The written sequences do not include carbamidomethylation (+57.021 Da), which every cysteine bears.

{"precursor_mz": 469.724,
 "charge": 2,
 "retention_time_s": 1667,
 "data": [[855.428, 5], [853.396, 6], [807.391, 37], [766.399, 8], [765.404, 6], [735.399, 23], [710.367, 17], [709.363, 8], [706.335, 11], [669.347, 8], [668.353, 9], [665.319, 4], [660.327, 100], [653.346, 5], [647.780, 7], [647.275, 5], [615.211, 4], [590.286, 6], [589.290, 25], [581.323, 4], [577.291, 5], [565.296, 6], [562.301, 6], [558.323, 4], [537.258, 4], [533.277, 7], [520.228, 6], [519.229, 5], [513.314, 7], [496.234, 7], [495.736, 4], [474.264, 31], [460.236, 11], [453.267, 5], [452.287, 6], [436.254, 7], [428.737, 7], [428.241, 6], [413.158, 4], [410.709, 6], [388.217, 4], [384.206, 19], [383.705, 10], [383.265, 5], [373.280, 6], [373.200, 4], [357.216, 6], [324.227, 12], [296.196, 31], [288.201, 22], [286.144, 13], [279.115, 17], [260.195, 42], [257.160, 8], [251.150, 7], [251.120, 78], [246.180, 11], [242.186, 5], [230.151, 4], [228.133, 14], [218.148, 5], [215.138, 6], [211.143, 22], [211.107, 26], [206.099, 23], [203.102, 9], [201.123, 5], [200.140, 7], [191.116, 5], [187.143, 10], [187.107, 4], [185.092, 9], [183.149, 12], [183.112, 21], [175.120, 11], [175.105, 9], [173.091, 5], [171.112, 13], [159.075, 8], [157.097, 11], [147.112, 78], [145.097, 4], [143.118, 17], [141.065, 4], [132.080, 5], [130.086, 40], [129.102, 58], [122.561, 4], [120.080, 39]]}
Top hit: MFADGEIR (secure)
Modifications: none
Molecular formula: C40H63N11O13S
Theoretical neutral mass: 937.4328 Da
Bonds covered: 6 of 7
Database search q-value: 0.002
Organism: Caenorhabditis elegans
Measured neutral mass: 937.433 Da
Residues whose order the peaks leave open: G5-E6
Marked peaks: Imm-F at 120.08, y1 at 175.12, a2 at 251.12, b2 at 279.12, y5-H2O(2+) at 286.14, y2 at 288.20, y4 at 474.26, y5 at 589.29, y6 at 660.33, y7 at 807.39

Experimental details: Sample species: Caenorhabditis elegans. Embryo extracts incubated with GFP-Trap beads, washed, boiled in SDS buffer, SDS-PAGE and in-gel digestion; nanoLC (C18, 73-min gradient) on Orbitrap Exploris 480 with FAIMS Pro (CV -45/-65), DDA, label-free quantification. Sample conditions: material: embryos; treatment: heat stress (26 °C); extract: GFP-Trap immunoprecipitation. Proteolysis was carried out with trypsin. Data were collected with HCD fragmentation on Orbitrap Exploris 480.